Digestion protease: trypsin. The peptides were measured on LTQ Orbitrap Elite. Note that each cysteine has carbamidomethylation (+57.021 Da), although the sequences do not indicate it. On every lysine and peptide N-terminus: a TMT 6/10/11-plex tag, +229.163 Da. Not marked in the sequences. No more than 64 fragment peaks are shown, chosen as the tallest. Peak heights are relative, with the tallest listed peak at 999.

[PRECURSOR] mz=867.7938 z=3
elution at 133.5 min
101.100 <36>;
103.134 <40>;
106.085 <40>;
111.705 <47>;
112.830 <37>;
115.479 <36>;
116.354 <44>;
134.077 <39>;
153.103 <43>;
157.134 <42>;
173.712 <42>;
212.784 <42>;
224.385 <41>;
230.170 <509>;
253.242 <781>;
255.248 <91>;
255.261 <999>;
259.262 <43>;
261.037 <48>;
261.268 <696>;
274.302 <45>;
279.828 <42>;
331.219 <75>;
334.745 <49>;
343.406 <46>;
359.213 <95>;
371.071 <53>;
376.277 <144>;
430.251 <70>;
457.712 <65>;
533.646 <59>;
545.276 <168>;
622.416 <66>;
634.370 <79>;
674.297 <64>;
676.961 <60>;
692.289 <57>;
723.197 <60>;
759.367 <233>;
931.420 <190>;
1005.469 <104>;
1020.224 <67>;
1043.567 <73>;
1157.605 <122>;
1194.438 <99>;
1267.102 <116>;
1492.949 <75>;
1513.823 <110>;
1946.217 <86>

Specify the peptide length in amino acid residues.
Its length is 17 residues.

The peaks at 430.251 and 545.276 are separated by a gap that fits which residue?
Between the peaks lies a gap of 115.025, matching aspartate (D), for which the residue mass is 115.027.

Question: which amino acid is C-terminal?
Lysine (K)

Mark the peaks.
376.277 y1, 622.416 y3, 1043.567 y6, 1157.605 y7, 359.213 b1, 430.251 b2, 545.276 b3, 759.367 b5, 931.420 b7, 331.219 a1, 230.170 whole tag

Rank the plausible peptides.
EADVDGDGKVNYEEFVK
Confidence in the match: 99%
Not ruled out: none

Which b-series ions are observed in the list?
b1, b2, b3, b5 and b7.

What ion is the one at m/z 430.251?
Peak m/z 430.251 -> b2: the first 2 residues (EA), charge 1+.

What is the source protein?
EF-hand domain-containing protein (MGAL_10B084321, A0A8B6H0L0), residues 127 to 143.